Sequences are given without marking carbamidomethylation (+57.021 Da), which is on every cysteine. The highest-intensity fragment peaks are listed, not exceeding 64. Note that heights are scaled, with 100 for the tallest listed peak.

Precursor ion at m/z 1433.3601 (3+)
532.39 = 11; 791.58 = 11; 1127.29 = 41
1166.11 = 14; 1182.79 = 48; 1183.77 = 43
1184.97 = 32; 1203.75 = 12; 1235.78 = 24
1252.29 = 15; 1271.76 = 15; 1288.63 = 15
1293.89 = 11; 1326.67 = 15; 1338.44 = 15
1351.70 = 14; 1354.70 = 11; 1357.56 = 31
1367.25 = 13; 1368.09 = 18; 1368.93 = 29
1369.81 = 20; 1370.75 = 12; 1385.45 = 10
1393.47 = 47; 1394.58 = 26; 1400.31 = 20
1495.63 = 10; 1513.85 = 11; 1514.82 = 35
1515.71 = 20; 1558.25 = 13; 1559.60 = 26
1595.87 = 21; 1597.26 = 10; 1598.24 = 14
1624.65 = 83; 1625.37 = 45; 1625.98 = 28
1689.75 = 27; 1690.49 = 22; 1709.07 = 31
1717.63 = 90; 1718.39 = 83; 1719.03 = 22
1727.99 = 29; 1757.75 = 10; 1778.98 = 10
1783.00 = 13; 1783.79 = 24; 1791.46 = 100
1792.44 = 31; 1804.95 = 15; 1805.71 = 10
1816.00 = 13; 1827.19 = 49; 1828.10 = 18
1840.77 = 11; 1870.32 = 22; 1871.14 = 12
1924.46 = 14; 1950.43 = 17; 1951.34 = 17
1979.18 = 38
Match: TQLGCSAFGEGYEIDEATVQSEAKDEDGQPLLLLTASNLK
Probability correct: 90%
Elemental formula: C184H293N47O69S
Backbone bonds with an ion: 10 of 39
Protein: Outer dynein arm docking complex subunit 2 (ARMC4, A0A8V0XG65)
Order taken from the database: T1-G4, S6-F8, G9-E10, Y12-I14, D15-E16, T18-Q29, P30-T35, A36-K40
Annotated peaks: y5 532.39, y11 1182.79, y11 iso1 1183.77, y23(2+) 1235.78, y25-18(2+) 1326.67, y26(2+) 1393.47, b14-18 1495.63, b14 1513.85, y29(2+) 1595.87, b30-18(2+) 1598.24, y30(2+) 1624.65, y32(2+) 1717.63, b16 1757.75, y35(2+) 1870.32, y36(2+) 1950.43

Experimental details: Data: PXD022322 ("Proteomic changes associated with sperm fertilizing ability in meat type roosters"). The sample material stems from Gallus gallus. Conditions of this sample: material: spermatozoa. Digestion was done with trypsin. Instrument | LTQ Orbitrap Velos. Low-resolution MS/MS; allow 0.5 m/z on fragment masses.